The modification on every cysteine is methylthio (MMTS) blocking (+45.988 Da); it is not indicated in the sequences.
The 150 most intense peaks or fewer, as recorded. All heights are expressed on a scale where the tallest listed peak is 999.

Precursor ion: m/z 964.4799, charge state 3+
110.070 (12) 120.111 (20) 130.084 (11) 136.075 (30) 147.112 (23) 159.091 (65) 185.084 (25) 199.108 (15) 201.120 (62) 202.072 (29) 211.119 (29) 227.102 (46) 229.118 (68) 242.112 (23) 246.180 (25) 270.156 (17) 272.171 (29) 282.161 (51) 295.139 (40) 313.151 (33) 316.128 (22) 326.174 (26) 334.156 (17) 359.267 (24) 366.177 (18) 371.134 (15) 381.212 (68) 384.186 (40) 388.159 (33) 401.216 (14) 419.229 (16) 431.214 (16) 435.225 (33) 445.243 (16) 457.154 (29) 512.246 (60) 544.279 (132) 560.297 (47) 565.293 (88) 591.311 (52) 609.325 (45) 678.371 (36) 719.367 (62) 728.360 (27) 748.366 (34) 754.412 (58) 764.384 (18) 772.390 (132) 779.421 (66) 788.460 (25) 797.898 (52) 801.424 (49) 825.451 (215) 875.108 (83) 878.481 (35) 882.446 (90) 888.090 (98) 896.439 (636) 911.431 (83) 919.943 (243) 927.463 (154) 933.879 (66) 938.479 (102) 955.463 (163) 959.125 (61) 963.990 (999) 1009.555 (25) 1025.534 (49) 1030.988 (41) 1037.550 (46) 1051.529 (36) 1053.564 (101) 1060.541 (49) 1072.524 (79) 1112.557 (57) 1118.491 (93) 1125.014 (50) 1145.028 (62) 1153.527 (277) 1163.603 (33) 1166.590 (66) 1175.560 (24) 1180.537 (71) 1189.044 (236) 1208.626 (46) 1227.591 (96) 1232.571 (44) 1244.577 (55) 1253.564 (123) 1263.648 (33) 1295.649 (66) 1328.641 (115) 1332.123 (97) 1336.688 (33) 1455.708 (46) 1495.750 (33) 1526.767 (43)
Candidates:
* [Delta:H(2)C(2)]-TTPPSVYPLAPGSAAQTNSM[Oxidation]VTLGCLVK (85%)
Modified residues: an acetaldehyde adduct on the N-terminus and oxidation on M20
Calculated monoisotopic mass: 2890.4279 Da
Bond coverage: 17 of 27
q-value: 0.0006
Measured neutral mass: 2890.418 Da
Order not fixed by the main ion series: T1-T2, P4-V6, P8-L9, P11-A14, Q16-N18, G24-C25
Marked peaks:
  130.084 y1-NH3
  136.075 immonium Y
  147.112 y1
  201.120 a2
  229.118 b2
  242.112 PGS internal
  246.180 y2
  313.151 APGS internal
  326.174 b3
  359.267 y3
  381.212 y7-H2O++
  384.186 PGSAA internal
  445.243 YPLA internal
  512.246 PGSAAQ internal
  544.279 PPSVY internal
  565.293 y5
  591.311 b6-H2O
  609.325 b6
  678.371 y6
  728.360 y13++
  772.390 b7
  779.421 y7
  878.481 y8
  911.431 y18-NH3++
  919.943 y18++
  955.463 y19++
  1025.534 y9
  1051.529 y21-H2O++
  1053.564 b10
  1060.541 y21++
  1112.557 y10
  1263.648 y12-CH4SO
  1455.708 y13
  1526.767 y14

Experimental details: Protease: trypsin. What were the spectra measured on? LTQ Orbitrap Elite.